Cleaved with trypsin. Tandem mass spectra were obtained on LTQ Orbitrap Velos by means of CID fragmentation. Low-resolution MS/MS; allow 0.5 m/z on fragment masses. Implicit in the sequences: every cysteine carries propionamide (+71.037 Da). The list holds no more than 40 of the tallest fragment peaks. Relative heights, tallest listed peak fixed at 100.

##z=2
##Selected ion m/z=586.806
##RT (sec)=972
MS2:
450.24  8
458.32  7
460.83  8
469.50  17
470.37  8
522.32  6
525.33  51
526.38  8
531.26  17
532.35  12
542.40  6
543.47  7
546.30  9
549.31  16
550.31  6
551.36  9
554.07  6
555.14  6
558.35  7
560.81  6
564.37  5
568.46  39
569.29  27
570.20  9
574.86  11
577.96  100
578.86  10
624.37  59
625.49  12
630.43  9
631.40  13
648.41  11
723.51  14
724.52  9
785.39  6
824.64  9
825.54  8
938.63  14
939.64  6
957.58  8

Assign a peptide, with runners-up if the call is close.
AYNTVVPHSGK (0.99)

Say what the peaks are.
450.24 (b_4), 525.33 (y_5), 526.38 (y_5 iso1), 531.26 (b_5-H2O), 542.40 (y_10-H2O²⁺), 549.31 (b_5), 550.31 (b_5 iso1), 551.36 (y_10²⁺), 577.96 (parent-H2O²⁺), 624.37 (y_6), 625.49 (y_6 iso1), 630.43 (b_6-H2O), 631.40 (b_6-NH3), 648.41 (b_6), 723.51 (y_7), 824.64 (y_8), 938.63 (y_9), 939.64 (y_9 iso1)

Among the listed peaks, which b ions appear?
b4, b5 and b6.